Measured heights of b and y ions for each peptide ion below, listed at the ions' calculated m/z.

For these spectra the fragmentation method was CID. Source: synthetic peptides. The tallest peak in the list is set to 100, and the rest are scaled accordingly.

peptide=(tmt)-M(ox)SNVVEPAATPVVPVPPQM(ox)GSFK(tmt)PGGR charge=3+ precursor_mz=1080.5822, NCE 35
386.215 21 y4
591.319 5 y9^2+
677.349 21 b4
743.473 16 y5
752.401 100 y12^2+
776.417 26 b5
850.461 74 y14^2+
899.995 32 y15^2+
905.460 100 b6
998.056 47 y17^2+
1002.513 5 b7
1034.594 11 y8
1048.580 42 y18^2+
1144.587 32 b9
1168.143 42 y21^2+
1181.630 16 y9
1232.665 11 y22^2+
1245.635 63 b10
1282.199 11 y23^2+
1331.733 5 y24^2+
1342.687 11 b11
1406.741 11 y11
1427.766 21 b23^2+
1432.271 11 y26^2+
1441.756 26 b12
1476.292 16 b24^2+
1503.794 74 y12
1504.803 47 b25^2+
1533.314 11 b26^2+
1540.824 42 b13
1602.862 5 y13
1637.877 5 b14
1699.915 74 y14
1736.945 26 b15
1798.984 5 y15
1995.105 5 y17

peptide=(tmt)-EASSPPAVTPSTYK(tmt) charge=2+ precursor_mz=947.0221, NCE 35
359.213 16 b1
376.276 10 y1
430.250 17 b2
517.282 29 b3
539.339 10 y2
596.842 1 y9^2+
604.314 63 b4
640.387 9 y3
645.369 38 y10^2+
701.367 3 b5
727.419 5 y4
798.419 1 b6
824.472 87 y5
869.457 26 b7
925.519 65 y6
968.525 31 b8
1024.588 16 y7
1069.573 29 b9
1095.625 8 y8
1192.677 22 y9
1253.657 3 b11
1289.730 100 y10
1354.705 2 b12
1376.762 14 y11
1463.794 8 y12
1517.769 3 b13
1534.831 7 y13

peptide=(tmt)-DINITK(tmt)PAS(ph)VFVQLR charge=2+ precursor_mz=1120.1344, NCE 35
345.197 15 b1
416.262 13 y3
458.281 8 b2
500.255 1 y8^2+
515.330 11 y4
548.781 1 y9^2+
572.324 20 b3
656.405 3 b8^2+
662.398 21 y5
685.408 21 b4
727.410 4 y10^2+
761.467 43 y6
777.934 9 y11^2+
786.456 18 b5
789.439 7 b10^2+
834.476 7 y12^2+
891.497 9 y13^2+
912.507 4 b12^2+
928.465 11 y7
948.039 57 y14^2+
976.537 13 b13^2+
999.502 51 y8
1033.079 20 b14^2+
1096.555 77 y9
1143.714 100 b6
1240.767 1 b7
1311.804 11 b8
1453.813 9 y10
1478.802 3 b9
1554.861 11 y11
1667.945 3 y12
1724.939 4 b11
1781.988 3 y13
1824.007 5 b12
1895.072 12 y14
1952.066 5 b13

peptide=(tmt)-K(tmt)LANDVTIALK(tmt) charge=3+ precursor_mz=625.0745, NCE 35
294.218 2 b1^2+
337.244 1 y4^2+
350.760 3 b2^2+
376.276 20 y1
386.278 6 b3^2+
443.300 5 b4^2+
489.360 26 y2
500.813 100 b5^2+
550.347 30 b6^2+
560.397 39 y3
587.428 3 b1
600.871 60 b7^2+
643.898 4 y10^2+
657.413 32 b8^2+
673.481 17 y4
692.932 55 b9^2+
749.474 8 b10^2+
774.529 24 y5
873.597 24 y6
988.624 1 y7
1000.619 2 b5
1099.688 2 b6
1102.667 1 y8
1200.735 1 b7

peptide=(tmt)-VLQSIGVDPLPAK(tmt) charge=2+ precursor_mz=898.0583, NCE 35
329.239 6 b1
376.276 10 y1
442.323 6 b2
447.313 1 y2
544.366 49 y3
570.381 10 b3
657.413 14 b4
754.502 100 y5
770.497 15 b5
827.519 12 b6
869.529 13 y6
926.587 15 b7
968.598 2 y7
1025.619 18 y8
1041.614 81 b8
1138.667 5 b9
1225.735 7 y10
1251.751 12 b10
1353.794 2 y11
1419.841 2 b12
1466.878 4 y12

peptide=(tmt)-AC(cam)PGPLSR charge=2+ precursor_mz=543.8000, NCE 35
175.119 22 y1
262.151 6 y2
265.158 1 y5^2+
301.207 41 b1
313.685 2 y6^2+
375.235 3 y3
393.700 2 y7^2+
461.238 99 b2
472.288 12 y4
529.309 26 y5
558.291 4 b3
615.312 100 b4
626.362 95 y6
712.365 4 b5
786.393 53 y7
825.449 51 b6
912.481 42 b7

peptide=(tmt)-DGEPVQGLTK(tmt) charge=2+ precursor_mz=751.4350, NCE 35
345.197 19 b1
376.276 13 y1
402.219 8 b2
477.323 17 y2
531.261 78 b3
590.407 6 y3
628.314 4 b4
647.429 29 y4
727.382 15 b5
775.488 15 y5
855.441 18 b6
874.556 3 y6
912.462 7 b7
971.609 100 y7
1025.547 13 b8
1100.651 3 y8
1126.594 9 b9
1157.673 28 y9

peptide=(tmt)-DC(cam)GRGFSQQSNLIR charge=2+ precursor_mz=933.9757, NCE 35
345.197 2 b1
562.249 1 b3
602.362 1 y5
653.355 1 y11^2+
676.814 4 b10^2+
681.865 2 y12^2+
718.350 3 b4
730.421 2 y6
733.836 5 b11^2+
761.881 100 y13^2+
790.378 9 b12^2+
846.920 7 b13^2+
858.479 4 y7
945.511 1 y8
1149.601 6 y10
1362.724 1 y12
1522.754 1 y13
1579.748 1 b12
1692.833 7 b13

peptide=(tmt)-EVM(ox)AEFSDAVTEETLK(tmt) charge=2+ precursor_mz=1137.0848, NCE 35
359.213 22 b1
376.276 22 y1
458.281 22 b2
590.407 22 y3
719.450 22 y4
805.396 22 b5
848.493 22 y5
949.540 56 y6
952.465 22 b6
1048.609 33 y7
1119.646 100 y8
1154.524 44 b8
1225.561 11 b9
1234.673 11 y9
1321.705 44 y10
1324.629 22 b10
1468.773 44 y11
1668.853 11 y13

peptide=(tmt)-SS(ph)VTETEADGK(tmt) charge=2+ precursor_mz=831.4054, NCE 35
317.202 5 b1
376.276 24 y1
433.297 54 y2
484.201 5 b2
489.751 25 y7^2+
540.275 4 y8^2+
548.324 6 y3
583.269 5 b3
589.809 4 y9^2+
619.361 15 y4
673.308 5 y10^2+
684.317 10 b4
748.404 12 y5
813.359 100 b5
849.452 15 y6
914.407 2 b6
978.494 6 y7
1043.450 4 b7
1079.542 21 y8
1114.487 5 b8
1178.610 15 y9
1229.514 24 b9
1286.535 4 b10
1345.609 2 y10

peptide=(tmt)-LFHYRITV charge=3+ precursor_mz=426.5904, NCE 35
219.134 20 y2
314.194 43 b3^2+
326.195 3 y5^2+
332.218 2 y3
343.254 15 b1
394.724 33 y6^2+
395.726 6 b4^2+
468.259 2 y7^2+
473.777 37 b5^2+
488.319 22 y4
490.323 100 b2
530.319 76 b6^2+
580.843 90 b7^2+
627.382 10 b3
651.382 98 y5
788.441 3 y6